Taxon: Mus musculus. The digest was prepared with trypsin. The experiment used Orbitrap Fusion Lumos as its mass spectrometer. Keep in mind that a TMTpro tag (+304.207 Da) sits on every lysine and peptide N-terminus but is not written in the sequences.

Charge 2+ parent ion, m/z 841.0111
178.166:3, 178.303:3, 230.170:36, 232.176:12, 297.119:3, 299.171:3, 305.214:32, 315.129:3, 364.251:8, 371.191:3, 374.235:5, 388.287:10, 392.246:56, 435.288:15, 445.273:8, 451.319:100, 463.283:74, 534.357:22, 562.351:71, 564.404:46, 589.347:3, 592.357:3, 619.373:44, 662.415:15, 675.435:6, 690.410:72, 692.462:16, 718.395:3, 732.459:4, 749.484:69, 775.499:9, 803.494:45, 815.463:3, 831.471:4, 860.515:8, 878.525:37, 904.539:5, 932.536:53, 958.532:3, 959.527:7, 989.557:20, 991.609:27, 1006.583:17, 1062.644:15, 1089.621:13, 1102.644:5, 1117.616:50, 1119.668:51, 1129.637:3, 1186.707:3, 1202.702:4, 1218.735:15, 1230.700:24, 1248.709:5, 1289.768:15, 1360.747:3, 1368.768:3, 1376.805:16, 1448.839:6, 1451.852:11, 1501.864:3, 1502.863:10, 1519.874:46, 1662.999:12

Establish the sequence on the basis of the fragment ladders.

The precursor appears at m/z 841.0111 with charge 2+; its neutral mass is 1680.008 Da.

y series | from C-terminus | start H2O + H+ (19.018):
y1 451.319: +432.301 = K(+304.21)
y2 564.404: +113.085 = L/I
y3 692.462: +128.058 = Q
y4 749.484: +57.022 = G
y5 878.525: +129.041 = E
y6 991.609: +113.084 = L/I
y7 1062.644: +71.035 = A
y8 1119.668: +57.024 = G
y9 1218.735: +99.067 = V
y10 1289.768: +71.033 = A
MH+ minus the last y ion: 391.25 = S with the terminal +304.21

b ions in order from the N-terminus, measured from a proton (1.007):
b1 392.246: +391.239 = S with the terminal +304.21
b2 463.283: +71.037 = A
b3 562.351: +99.068 = V
b4 619.373: +57.022 = G
b5 690.410: +71.037 = A
b6 803.494: +113.084 = L/I
b7 932.536: +129.042 = E
b8 989.557: +57.021 = G
b9 1117.616: +128.059 = Q
b10 1230.700: +113.084 = L/I
What is left from the last b ion to MH+ less water: 432.30 = K(+304.21)

Peptide matched to the spectrum: SAVGALEGQLK, computed mass 1680.007 Da. Telling L from I takes more than these masses.

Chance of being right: 0.99
Peak annotations: 297.119 internal-EGQ-H2O; 299.171 internal-GQL; 305.214 whole tag; 315.129 internal-EGQ; 364.251 a1; 371.191 internal-GALE; 392.246 b1; 435.288 a2; 445.273 b2-H2O; 451.319 y1; 463.283 b2; 534.357 a3; 562.351 b3; 564.404 y2; 619.373 b4; 662.415 a5; 675.435 y3-NH3; 690.410 b5; 692.462 y3; 732.459 y4-NH3; 749.484 y4; 775.499 a6; 803.494 b6; 860.515 y5-H2O; 878.525 y5; 904.539 a7; 932.536 b7; 989.557 b8; 991.609 y6; 1062.644 y7; 1089.621 a9; 1102.644 y8-NH3; 1117.616 b9; 1119.668 y8; 1202.702 a10; 1218.735 y9; 1230.700 b10; 1289.768 y10